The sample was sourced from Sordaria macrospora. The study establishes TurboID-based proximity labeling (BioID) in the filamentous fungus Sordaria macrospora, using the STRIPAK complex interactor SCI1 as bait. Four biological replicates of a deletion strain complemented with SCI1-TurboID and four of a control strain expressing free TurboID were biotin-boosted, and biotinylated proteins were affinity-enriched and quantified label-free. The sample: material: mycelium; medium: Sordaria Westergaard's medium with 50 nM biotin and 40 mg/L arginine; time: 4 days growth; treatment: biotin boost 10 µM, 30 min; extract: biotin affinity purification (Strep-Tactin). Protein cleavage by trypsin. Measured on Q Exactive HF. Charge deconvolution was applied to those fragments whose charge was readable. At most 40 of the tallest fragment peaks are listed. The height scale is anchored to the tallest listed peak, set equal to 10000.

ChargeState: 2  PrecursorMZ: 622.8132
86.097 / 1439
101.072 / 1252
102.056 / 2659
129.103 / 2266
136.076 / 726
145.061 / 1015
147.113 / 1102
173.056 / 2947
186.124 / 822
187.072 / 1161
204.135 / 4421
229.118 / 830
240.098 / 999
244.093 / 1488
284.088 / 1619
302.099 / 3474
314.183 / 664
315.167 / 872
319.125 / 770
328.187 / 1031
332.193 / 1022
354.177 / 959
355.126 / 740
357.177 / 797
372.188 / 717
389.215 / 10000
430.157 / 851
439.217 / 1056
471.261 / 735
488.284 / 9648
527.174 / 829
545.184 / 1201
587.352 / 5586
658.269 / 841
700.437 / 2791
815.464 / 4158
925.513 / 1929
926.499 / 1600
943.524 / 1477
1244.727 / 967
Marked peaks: 147.113 y1 +K, 204.135 y2 +G, 332.193 y3 +Q, 389.215 y4 +G, 488.284 y5 +V, 587.352 y6 +V, 700.437 y7 +L, 815.464 y8 +D, 943.524 y9 +Q, 173.056 b2 +DG, 302.099 b3 +E, 430.157 b4 +Q, 545.184 b5 +D, 658.269 b6 +L, 129.103 y1-H2O, 186.124 y2-H2O, 314.183 y3-H2O, 315.167 y3-NH3, 372.188 y4-NH3, 471.261 y5-NH3, 925.513 y9-H2O, 926.499 y9-NH3, 284.088 b3-H2O, 527.174 b5-H2O, 145.061 a2, 187.072 int(GE), 229.118 int(DL), 244.093 int(QD), 328.187 int(DLV), 357.177 int(QDL), 86.097 imm L/I, 101.072 imm Q, 102.056 imm E
What it could be:
1) DGEQDLVVGQGK, probability 0.99
Mods: none | Chemical formula: C51H85N15O21 | Theoretical neutral mass: 1243.6044 Da | Mass error: +5.9 ppm | Matched intensity: 92% | Backbone bonds with an ion: 10 of 11 | Source protein: O-acetylhomoserine aminocarboxypropyltransferase (SMACR_02379, A0A8S8ZSU4) | Protein positions: 434-445 | Neutral mass: 1243.612 Da | Stretches of unproven order: D1-G2